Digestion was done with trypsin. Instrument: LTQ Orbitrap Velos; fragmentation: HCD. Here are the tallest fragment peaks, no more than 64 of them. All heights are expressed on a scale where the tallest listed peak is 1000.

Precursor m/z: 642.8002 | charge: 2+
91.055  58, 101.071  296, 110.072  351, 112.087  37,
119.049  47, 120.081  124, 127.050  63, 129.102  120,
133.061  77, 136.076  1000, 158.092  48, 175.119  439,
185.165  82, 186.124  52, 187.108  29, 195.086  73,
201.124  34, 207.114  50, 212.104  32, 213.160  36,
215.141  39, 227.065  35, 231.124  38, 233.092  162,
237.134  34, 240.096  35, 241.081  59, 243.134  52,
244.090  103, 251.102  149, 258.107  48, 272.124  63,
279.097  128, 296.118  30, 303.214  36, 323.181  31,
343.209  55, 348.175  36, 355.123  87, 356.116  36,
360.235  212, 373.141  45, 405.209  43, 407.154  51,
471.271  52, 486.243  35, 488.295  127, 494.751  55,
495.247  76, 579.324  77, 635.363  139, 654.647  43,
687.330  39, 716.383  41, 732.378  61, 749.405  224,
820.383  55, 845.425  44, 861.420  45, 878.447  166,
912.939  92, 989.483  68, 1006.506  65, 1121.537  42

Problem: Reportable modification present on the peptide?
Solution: No, nothing to report.

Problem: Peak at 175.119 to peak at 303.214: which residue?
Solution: For a gap of 128.095, the match is lysine (K), with residue mass 128.095.

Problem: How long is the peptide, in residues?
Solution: Peptide length = 10 residues.

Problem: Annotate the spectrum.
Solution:
175.119,y1 +R
303.214,y2 +K
360.235,y3 +G
488.295,y4 +Q
635.363,y5 +F
749.405,y6 +N
878.447,y7 +E
1006.506,y8 +Q
1121.537,y9 +D
279.097,b2 +YD
407.154,b3 +Q
158.092,y1-NH3
343.209,y3-NH3
471.271,y4-NH3
732.378,y6-NH3
861.420,y7-NH3
989.483,y8-NH3
494.751,y8-H2O²⁺
495.247,y8-NH3²⁺
251.102,a2
186.124,internal GK
240.096,internal QE-H2O
244.090,internal DQ
258.107,internal QE
101.071,imm. Q
112.087,imm. R-NH3
120.081,imm. F
136.076,imm. Y

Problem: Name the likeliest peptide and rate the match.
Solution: YDQENFQGKR
Posterior probability: 99%

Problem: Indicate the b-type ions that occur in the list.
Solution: b2 and b3.